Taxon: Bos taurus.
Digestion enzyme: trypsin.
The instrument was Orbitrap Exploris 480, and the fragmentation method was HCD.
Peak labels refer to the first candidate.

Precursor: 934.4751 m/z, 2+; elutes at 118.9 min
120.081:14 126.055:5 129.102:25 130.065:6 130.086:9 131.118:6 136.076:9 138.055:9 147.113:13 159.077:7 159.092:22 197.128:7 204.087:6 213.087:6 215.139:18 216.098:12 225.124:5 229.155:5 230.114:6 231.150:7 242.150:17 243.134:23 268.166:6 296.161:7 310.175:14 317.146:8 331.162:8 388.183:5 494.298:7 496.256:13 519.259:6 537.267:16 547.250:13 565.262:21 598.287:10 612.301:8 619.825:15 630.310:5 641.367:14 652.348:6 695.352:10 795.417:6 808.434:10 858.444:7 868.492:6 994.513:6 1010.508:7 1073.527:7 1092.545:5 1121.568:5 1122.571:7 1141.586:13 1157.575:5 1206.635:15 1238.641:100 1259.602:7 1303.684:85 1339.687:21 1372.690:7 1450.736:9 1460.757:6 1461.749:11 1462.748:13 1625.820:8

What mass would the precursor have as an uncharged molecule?
Taking the proton mass 1.00728 off the m/z and then multiplying by 2 gives 1866.936 Da.

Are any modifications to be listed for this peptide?
Negative.

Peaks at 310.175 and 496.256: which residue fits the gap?
It works out to 186.081, which fits tryptophan (W) (residue mass 186.079).

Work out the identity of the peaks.
y1 +K = 147.113; y2 +Y = 310.175; y3 +W = 496.256; y5 +WL = 795.417; y7 +TN = 1010.508; y9 +PV = 1206.635; y10 +P = 1303.684; y10²⁺ = 652.348; b3 +KSD = 331.162; b5 +SF = 565.262; b8 +PPV = 858.444; b10 +TN = 1073.527; b10²⁺ = 537.267; b11 +W = 1259.602; b11²⁺ = 630.310; b12 +L = 1372.690; y1-H2O = 129.102; y1-NH3 = 130.086; y8-NH3 = 1092.545; b5-H2O = 547.250; PV internal = 197.128; TN internal = 216.098; PPVTNW internal = 695.352; imm. F = 120.081; imm. Y = 136.076; imm. W = 159.092

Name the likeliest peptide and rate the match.
KSDSFPPVTNWLWYK
Assignment confidence: almost certain
Not ruled out: nothing close

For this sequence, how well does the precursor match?
Error +2.8 ppm vs. calculated m/z 934.4725.

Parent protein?
Basigin (BSG, A0AAA9SSZ2), residues 176 to 190.